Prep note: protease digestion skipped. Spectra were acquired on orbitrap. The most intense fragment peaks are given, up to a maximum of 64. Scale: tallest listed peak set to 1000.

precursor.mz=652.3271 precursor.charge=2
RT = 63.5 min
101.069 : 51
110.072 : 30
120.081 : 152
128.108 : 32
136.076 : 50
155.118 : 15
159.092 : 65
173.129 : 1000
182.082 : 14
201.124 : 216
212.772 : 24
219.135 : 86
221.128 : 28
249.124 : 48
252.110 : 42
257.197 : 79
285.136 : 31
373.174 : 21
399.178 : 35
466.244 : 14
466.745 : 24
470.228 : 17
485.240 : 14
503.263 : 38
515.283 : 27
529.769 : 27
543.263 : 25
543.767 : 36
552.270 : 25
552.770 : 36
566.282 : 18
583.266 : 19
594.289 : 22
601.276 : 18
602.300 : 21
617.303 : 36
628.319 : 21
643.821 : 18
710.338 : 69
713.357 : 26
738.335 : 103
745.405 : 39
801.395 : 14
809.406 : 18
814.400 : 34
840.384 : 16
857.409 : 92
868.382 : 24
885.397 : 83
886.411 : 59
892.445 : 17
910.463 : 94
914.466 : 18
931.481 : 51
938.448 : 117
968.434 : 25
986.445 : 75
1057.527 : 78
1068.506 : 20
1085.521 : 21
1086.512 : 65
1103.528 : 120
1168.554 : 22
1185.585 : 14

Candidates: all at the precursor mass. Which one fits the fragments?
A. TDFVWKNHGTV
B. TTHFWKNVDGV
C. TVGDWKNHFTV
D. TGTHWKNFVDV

Result: C, TVGDWKNHFTV. Ion types: b and y; matched: 3 for A, 1 for B, 14 for C and 1 for D.

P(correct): 99%
Peak annotations: y2 = 219.135 | y4 = 503.263 | y5 = 617.303 | y6 = 745.405 | y7 = 931.481 | y7++ = 466.244 | y9 = 1103.528 | y9++ = 552.270 | b2 = 201.124 | b4 = 373.174 | b7 = 801.395 | b8 = 938.448 | b9 = 1085.521 | b9++ = 543.263 | y9-NH3 = 1086.512 | b10-H2O = 1168.554 | a2 = 173.129 | a9 = 1057.527 | int FT-CO = 221.128 | int FT = 249.124 | int NH = 252.110 | int HF = 285.136 | int NHF = 399.178 | int WKNH = 566.282 | immonium H = 110.072 | immonium F = 120.081 | immonium W = 159.092